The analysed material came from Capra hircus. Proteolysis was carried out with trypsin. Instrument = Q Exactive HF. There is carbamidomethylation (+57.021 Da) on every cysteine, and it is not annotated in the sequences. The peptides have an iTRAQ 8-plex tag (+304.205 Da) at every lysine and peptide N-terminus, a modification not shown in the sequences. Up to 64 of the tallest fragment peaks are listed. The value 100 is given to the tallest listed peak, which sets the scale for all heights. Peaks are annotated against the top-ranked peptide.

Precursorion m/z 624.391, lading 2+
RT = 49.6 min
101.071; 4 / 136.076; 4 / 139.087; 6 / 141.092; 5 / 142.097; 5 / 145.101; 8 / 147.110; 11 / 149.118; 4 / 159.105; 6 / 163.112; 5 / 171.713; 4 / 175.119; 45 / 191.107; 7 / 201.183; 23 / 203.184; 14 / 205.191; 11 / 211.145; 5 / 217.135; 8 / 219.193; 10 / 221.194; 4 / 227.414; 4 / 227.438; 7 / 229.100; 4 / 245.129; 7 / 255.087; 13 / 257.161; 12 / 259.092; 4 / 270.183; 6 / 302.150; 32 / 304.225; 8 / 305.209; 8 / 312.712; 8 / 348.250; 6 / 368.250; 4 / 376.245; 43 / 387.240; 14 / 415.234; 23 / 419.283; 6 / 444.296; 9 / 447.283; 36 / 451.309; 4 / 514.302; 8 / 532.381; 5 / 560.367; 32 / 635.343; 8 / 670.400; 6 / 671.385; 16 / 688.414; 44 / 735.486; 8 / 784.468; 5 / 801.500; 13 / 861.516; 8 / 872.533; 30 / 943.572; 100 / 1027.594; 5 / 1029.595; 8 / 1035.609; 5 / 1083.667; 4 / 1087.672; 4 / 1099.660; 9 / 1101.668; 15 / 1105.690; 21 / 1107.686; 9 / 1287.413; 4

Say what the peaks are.
| m/z | ion |
|---|---|
| 175.12 | y1 |
| 444.30 | y4 |
| 688.41 | y6 |
| 801.50 | y7 |
| 872.53 | y8 |
| 376.25 | b1 |
| 447.28 | b2 |
| 560.37 | b3 |
| 861.52 | b6 |
| 257.16 | y2-NH3 |
| 671.39 | y6-NH3 |
| 784.47 | y7-NH3 |
| 348.25 | a1 |
| 532.38 | a3 |
| 270.18 | GLV internal |
| 302.15 | PFG internal |
| 415.23 | LPFG internal |
| 514.30 | PFGLV internal |

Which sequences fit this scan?
#1 AALPFGLVR, secure